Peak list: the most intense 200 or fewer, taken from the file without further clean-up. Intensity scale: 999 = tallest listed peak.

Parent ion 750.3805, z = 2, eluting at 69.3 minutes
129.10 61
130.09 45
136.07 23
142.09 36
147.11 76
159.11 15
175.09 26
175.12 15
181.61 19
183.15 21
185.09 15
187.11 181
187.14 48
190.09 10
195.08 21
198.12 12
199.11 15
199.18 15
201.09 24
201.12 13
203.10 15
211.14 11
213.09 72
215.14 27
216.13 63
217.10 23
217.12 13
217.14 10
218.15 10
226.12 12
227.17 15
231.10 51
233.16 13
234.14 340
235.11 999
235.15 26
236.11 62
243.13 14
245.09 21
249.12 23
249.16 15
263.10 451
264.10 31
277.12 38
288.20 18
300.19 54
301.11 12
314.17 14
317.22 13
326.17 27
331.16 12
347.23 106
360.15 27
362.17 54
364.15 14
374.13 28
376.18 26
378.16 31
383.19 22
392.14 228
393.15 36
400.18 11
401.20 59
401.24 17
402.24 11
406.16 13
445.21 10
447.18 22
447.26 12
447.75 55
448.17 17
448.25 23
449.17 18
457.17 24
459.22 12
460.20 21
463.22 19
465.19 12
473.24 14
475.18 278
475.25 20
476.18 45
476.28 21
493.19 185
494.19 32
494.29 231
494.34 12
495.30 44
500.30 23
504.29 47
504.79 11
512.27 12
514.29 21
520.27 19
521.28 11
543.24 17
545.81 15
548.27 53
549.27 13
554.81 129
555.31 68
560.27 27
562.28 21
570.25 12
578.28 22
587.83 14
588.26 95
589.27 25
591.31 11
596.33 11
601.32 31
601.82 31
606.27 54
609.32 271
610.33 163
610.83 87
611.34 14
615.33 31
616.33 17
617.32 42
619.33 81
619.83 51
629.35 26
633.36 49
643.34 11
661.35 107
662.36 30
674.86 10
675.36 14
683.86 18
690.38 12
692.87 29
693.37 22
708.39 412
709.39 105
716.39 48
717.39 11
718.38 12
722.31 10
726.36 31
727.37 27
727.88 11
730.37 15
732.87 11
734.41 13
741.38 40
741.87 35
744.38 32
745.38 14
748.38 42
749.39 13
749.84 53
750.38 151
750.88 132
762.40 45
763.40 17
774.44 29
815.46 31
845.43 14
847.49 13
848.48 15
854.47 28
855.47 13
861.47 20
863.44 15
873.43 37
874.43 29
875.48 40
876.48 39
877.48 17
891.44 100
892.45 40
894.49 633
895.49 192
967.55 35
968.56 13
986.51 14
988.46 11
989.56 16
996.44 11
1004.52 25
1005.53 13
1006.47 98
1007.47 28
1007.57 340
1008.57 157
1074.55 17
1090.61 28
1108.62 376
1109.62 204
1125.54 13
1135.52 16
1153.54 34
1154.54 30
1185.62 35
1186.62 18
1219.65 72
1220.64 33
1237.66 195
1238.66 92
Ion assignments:
147.11	y_1
234.14	y_2
347.23	y_3
494.29	y_4
609.32	y_5
708.39	y_6
894.49	y_7
447.75	y_7 2+
1007.57	y_8
504.29	y_8 2+
1108.62	y_9
554.81	y_9 2+
1237.66	y_10
619.33	y_10 2+
692.87	y_11 2+
263.10	b_2
392.14	b_3
493.19	b_4
606.27	b_5
891.44	b_7
1006.47	b_8
1153.54	b_9
129.10	y_1-H2O
130.09	y_1-NH3
216.13	y_2-H2O
217.12	y_2-NH3
476.28	y_4-H2O
591.31	y_5-H2O
690.38	y_6-H2O
989.56	y_8-H2O
1090.61	y_9-H2O
545.81	y_9-H2O 2+
1219.65	y_10-H2O
683.86	y_11-H2O 2+
245.09	b_2-H2O
374.13	b_3-H2O
475.18	b_4-H2O
588.26	b_5-H2O
873.43	b_7-H2O
988.46	b_8-H2O
1135.52	b_9-H2O
235.11	a_2
364.15	a_3
465.19	a_4
578.28	a_5
863.44	a_7
1125.54	a_9
741.38	prec-H2O 2+
750.38	prec 2+
187.14	internal-TL-CO
201.12	internal-LS
203.10	internal-ET-CO
213.09	internal-ET-H2O
215.14	internal-TL
231.10	internal-ET
249.12	internal-FE-CO
277.12	internal-FE
300.19	internal-LK(+58.01)
360.15	internal-FET-H2O
362.17	internal-VDF
376.18	internal-DFL
378.16	internal-FET
401.20	internal-K(+58.01)VD
401.24	internal-TLK(+58.01)
463.22	internal-DFLS
475.25	internal-VDFL
500.30	internal-TLK(+58.01)V
514.29	internal-LK(+58.01)VD
548.27	internal-K(+58.01)VDF
217.14	y_2-H2O iso1
235.15	y_2 iso1
236.11	a_2 iso1
264.10	b_2 iso1
393.15	b_3 iso1
448.25	y_7 2+ iso1
476.18	b_4-H2O iso1
494.19	b_4 iso1
495.30	y_4 iso1
504.79	y_8 2+ iso1
549.27	internal-K(+58.01)VDF iso1
555.31	y_9 2+ iso1
589.27	b_5-H2O iso1
610.33	y_5 iso1
611.34	y_5 iso2
619.83	y_10 2+ iso1
693.37	y_11 2+ iso1
709.39	y_6 iso1
741.87	prec-H2O 2+ iso1
750.88	prec 2+ iso1
874.43	b_7-H2O iso1
892.45	b_7 iso1
895.49	y_7 iso1
1007.47	b_8 iso1
1008.57	y_8 iso1
1109.62	y_9 iso1
1154.54	b_9 iso1
1220.64	y_10-H2O iso1
1238.66	y_10 iso1
Shortlist: {"DFETLK(+58.01)VDFLSK": "75%"}
Precursor neutral mass: 1498.746 Da

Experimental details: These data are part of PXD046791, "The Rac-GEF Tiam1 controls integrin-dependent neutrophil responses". The sample derives from Mus musculus. Sample details: material: neutrophils; treatment: fMLP; bait GST-Rac1-G15A; extract: GST-Rac1-G15A pull-down, high-pH reversed-phase fractions. The proteins underwent trypsin digestion. Spectra were recorded on Orbitrap Fusion Lumos using HCD fragmentation.